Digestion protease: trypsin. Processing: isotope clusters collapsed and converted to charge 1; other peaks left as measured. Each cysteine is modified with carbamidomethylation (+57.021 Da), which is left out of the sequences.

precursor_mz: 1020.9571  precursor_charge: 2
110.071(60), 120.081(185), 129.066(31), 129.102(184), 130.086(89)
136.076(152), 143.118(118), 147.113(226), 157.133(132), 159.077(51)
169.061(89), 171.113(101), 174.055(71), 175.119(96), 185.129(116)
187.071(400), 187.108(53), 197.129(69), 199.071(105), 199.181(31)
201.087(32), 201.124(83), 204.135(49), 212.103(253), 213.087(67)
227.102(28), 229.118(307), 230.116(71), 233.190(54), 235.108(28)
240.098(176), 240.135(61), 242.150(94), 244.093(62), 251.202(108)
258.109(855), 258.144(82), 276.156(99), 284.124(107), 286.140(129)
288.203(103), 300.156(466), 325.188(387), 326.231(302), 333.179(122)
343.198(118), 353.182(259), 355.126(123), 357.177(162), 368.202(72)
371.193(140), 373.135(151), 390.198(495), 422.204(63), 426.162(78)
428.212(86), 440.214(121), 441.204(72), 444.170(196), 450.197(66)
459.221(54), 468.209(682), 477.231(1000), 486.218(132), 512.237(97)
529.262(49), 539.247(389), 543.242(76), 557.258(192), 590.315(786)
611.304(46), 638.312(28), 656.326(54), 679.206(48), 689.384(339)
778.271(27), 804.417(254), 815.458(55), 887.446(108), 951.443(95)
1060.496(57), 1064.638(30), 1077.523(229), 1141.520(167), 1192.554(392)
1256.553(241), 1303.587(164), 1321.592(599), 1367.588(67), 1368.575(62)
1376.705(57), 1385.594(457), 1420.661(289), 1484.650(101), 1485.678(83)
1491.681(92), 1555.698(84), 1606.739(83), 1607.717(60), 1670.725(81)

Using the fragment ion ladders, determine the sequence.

Precursor m/z = 1020.9571, charge = 2+, neutral mass = 2039.900 Da.

y-ion series, C-terminus onward, starting at 19.018 (water plus a proton):
y1 147.113: +128.095 = K
y2 276.156: +129.043 = E
y3 333.179: +57.023 = G
y4 390.198: +57.019 = G
y5 477.231: +87.033 = S
y6 590.315: +113.084 = L/I
y7 689.384: +99.069 = V
y8 804.417: +115.033 = D
y9 951.443: +147.026 = M(+15.99)
y10 1141.520: +190.077 = W(+3.99)
y11 1256.553: +115.033 = D
y12 1385.594: +129.041 = E
y13 1484.650: +99.056 = V
y14 1555.698: +71.048 = A
y15 1670.725: +115.027 = D
Subtracting the last y ion from MH+: 370.18 = an unassigned stretch

For the b series, read from the N-terminus and start from a proton (1.007):
b? 187.071: +186.064 = a gap consistent with W, or A + D, or E + G
b? 258.109: +71.038 = A
b? 371.193: +113.084 = L/I
b? 486.218: +115.025 = D
b? 557.258: +71.040 = A
b? 656.326: +99.068 = V

These singly charged ions give only part of the sequence: {186.064}ALDAVEDW[Trp->Kynurenin]M[Oxidation]DVLSGGEK. I and L are not distinguished.

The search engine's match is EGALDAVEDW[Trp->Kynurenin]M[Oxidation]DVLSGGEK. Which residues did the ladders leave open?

186.064: EG, 186.064 by calculation
The whole peptide comes to 2039.899 Da, against 2039.900 measured.

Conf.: fairly confident
Peak identities: y1 147.113, y2 276.156, y3 333.179, y4 390.198, y5 477.231, y6 590.315, y7 689.384, y8 804.417, y9 951.443, y10 1141.520, y11 1256.553, y12 1385.594, y13 1484.650, y14 1555.698, y15 1670.725, b2 187.071, b3 258.109, b4 371.193, b5 486.218, b6 557.258, b7 656.326, y1-H2O 129.102, y1-NH3 130.086, y2-H2O 258.144, y5-H2O 459.221, y9-CH4SO 887.446, y10-CH4SO 1077.523, y11-CH4SO 1192.554, y12-CH4SO 1321.592, y12-H2O 1367.588, y12-NH3 1368.575, y13-CH4SO 1420.661, b2-H2O 169.061, b3-H2O 240.098, b4-H2O 353.182, b5-H2O 468.209, b6-H2O 539.247, b7-H2O 638.312, a2 159.077, a3 230.116, a4 343.198, a6 529.262, internal GA 129.066, internal AV-CO 143.118, internal AL-CO 157.133, internal AV 171.113, internal AL 185.129, internal LS 201.124, internal LD 229.118, internal GAL 242.150, internal GGE 244.093, internal DAV 286.140, internal ALD 300.156, internal GALD 357.177